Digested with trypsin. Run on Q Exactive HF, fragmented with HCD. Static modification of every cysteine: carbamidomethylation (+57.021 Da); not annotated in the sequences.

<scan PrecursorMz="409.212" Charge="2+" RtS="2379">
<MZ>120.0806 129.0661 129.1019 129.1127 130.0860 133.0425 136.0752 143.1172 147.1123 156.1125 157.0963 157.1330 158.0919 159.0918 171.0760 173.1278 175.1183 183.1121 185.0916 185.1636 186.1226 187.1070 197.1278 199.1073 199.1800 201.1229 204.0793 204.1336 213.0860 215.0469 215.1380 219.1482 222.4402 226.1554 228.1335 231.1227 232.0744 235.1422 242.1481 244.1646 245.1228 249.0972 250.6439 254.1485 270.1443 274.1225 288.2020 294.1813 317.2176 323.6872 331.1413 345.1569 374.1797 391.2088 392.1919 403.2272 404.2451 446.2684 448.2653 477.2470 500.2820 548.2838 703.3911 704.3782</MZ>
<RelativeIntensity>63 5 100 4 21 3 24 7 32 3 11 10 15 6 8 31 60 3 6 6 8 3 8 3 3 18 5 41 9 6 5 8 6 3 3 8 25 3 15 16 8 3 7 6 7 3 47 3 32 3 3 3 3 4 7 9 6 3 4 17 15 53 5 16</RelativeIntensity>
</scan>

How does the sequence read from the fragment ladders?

The precursor m/z of 409.212 at charge 2+ translates to a neutral mass of 816.409 Da.

Beginning at water plus a proton (19.018), read the y ions from the C-terminus:
y1 147.1123: +128.0945 = K
y2 204.1336: +57.0213 = G
y3 317.2176: +113.0840 = L/I
y4 477.2470: +160.0294 = C(+57.02)
y5 548.2838: +71.0368 = A
y? 704.3782: +156.0944 = a mass that would fit R, or G + V
Remainder from the last y ion to MH+: 113.04 = A with the terminal +42.01

b series, N-terminal end first, starting from the mass of a proton (1.007):
b? 171.0760: +170.0687 = residues left unassigned
b? 270.1443: +99.0683 = V

Given the precursor mass, the b ion at 171.0760 and the y ion at 704.3782 break bonds that are 57.03 apart: G

Assigned peptide [Acetyl]-AGVACLGK, theoretical mass 816.416 Da. The ladders do not distinguish L from I.

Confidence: 99%
Peak identities: 129.1019 (y1-H2O+), 130.0860 (y1-NH3+), 133.0425 (imm. C(cam)), 147.1123 (y1+), 171.0760 (b2+), 186.1226 (y2-H2O+), 187.1070 (y2-NH3+), 204.1336 (y2+), 228.1335 (int(GVA)), 242.1481 (a3+), 270.1443 (b3+), 317.2176 (y3+), 331.1413 (int(VAC)), 345.1569 (int(ACL)), 477.2470 (y4+), 548.2838 (y5+), 704.3782 (y7+)